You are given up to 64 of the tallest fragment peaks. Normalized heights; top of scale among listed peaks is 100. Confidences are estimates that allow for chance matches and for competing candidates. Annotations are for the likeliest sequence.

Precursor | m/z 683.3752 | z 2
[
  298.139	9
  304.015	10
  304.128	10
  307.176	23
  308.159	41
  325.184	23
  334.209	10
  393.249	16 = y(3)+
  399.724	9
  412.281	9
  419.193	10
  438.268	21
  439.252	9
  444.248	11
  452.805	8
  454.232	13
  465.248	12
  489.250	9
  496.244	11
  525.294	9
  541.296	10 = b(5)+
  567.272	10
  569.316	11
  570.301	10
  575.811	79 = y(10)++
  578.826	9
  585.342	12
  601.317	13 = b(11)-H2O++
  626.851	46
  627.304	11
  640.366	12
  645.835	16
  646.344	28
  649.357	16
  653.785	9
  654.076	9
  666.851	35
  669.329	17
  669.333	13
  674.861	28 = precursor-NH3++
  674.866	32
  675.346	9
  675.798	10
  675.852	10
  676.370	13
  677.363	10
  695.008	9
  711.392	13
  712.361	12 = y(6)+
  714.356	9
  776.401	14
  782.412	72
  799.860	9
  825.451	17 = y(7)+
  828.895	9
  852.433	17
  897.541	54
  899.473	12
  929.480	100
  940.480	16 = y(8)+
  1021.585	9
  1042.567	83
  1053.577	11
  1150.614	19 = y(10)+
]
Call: SKPLDLTSMFVK (confidence 0.99)
Precursor mass error: -1.1 ppm
Share of listed intensity explained: 17%
Cleavages seen: 5 of 11
Observed mass: 1364.736 Da
Likely interfering peptide: NPILFIDEIHR (2+), giving 325.184 [b(3)+] | 438.268 [b(4)+] | 585.342 [b(5)+] | 669.329 [y(5)+] | 782.412 [y(6)+] | 929.480 [y(7)+] | 1042.567 [y(8)+]

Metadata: The sample was taken from Flavobacterium sp. F52. Conditions of this sample: strain: DSM2064 (UW101); material: whole cells; medium: minimal A medium with xyloglucan. The proteins underwent trypsin digestion. These spectra were measured on Orbitrap Fusion.